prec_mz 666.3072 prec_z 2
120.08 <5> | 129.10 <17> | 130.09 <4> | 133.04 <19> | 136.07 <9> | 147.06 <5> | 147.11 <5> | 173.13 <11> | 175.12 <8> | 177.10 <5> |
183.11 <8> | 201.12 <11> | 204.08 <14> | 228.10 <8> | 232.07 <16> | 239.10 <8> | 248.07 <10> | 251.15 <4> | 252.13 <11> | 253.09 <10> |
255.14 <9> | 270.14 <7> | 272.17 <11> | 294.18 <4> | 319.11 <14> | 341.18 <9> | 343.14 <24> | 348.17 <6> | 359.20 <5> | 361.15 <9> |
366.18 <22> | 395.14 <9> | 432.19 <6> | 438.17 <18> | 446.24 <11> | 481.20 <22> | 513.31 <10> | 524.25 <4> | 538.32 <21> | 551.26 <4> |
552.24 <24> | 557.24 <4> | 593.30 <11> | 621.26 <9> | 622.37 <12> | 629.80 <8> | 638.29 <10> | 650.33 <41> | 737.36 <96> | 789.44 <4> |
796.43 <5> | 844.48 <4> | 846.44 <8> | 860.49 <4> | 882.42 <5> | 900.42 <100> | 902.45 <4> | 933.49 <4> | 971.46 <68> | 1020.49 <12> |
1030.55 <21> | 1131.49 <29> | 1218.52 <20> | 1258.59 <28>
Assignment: LSC(+57.02)AYSGFSSPR, probability 0.99
PTMs: carbamidomethylation on C3
Chemical formula: C57H86N16O19S
Calculated mass: 1330.5976 Da
Precursor mass error: +1.7 ppm
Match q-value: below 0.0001
From protein: Junctional adhesion molecule A (F11R, Q9Y624)
Position in protein: 48-59
Organism: Homo sapiens
Measured neutral mass: 1330.600 Da
Order not fixed by the main ion series: none
Assignments: [(175.12, "y1 +R"), (272.17, "y2 +P"), (359.20, "y3 +S"), (446.24, "y4 +S"), (593.30, "y5 +F"), (650.33, "y6 +G"), (737.36, "y7 +S"), (900.42, "y8 +Y"), (971.46, "y9 +A"), (1131.49, "y10 +C(+57.02)"), (1218.52, "y11 +S"), (201.12, "b2 +LS"), (361.15, "b3 +C(+57.02)"), (432.19, "b4 +A"), (255.14, "y2-NH3"), (882.42, "y8-H2O"), (557.24, "y10-H2O++"), (183.11, "b2-H2O"), (343.14, "b3-H2O"), (173.13, "a2"), (204.08, "internal-C(+57.02)A-CO"), (232.07, "internal-C(+57.02)A"), (248.07, "internal-SC(+57.02)"), (319.11, "internal-SC(+57.02)A"), (395.14, "internal-C(+57.02)AY"), (120.08, "Imm-F"), (133.04, "Imm-C(cam)"), (136.07, "Imm-Y")]

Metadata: The specimen is from Homo sapiens. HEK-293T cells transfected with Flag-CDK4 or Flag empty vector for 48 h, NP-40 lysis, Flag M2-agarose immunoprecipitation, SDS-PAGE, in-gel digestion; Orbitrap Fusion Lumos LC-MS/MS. Experimental condition: strain: HEK-293T; material: cells; genotype: Flag empty vector; treatment: anti-Flag immunoprecipitation; time: 48 h after transfection; extract: Flag M2-agarose pull-down, SDS-PAGE. Protease for the digest: trypsin. Instrument and fragmentation method: Orbitrap Fusion Lumos, HCD.